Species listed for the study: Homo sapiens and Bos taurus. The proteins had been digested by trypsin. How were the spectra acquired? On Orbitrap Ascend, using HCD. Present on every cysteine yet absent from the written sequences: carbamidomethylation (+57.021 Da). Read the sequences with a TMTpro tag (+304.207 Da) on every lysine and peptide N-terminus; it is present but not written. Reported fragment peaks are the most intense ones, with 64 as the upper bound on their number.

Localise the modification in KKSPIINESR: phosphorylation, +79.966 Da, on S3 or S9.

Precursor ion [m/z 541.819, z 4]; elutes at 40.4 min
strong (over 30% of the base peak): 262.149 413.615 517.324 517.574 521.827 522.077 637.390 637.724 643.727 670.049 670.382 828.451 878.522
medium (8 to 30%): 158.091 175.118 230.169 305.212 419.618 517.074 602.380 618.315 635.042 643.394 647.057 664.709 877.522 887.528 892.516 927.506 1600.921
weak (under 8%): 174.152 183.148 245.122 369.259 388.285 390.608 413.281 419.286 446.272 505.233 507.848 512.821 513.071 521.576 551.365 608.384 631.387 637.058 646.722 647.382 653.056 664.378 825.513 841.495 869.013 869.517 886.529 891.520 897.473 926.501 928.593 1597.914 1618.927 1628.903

The modification is assigned to S3: KKS(ph)PIINESR. S3, not S9, is consistent with y2 at 262.149, y7 at 828.451 and b7²⁺ at 887.528.

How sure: secure
Fragment assignments: y7 = 828.451, prec-H3PO4⁴⁺ = 517.324, prec-H3PO4⁴⁺ isotope = 517.574, y2 = 262.149, b7²⁺ = 887.528, y1 = 175.118, y5 = 618.315, y1-NH3 = 158.091, tag ion = 305.212, b8³⁺ = 635.042, y4 = 505.233, y8-H3PO4 = 897.473, b1²⁺ = 369.259, b3³⁺ = 446.272, y2-NH3 = 245.122, b2³⁺ = 390.608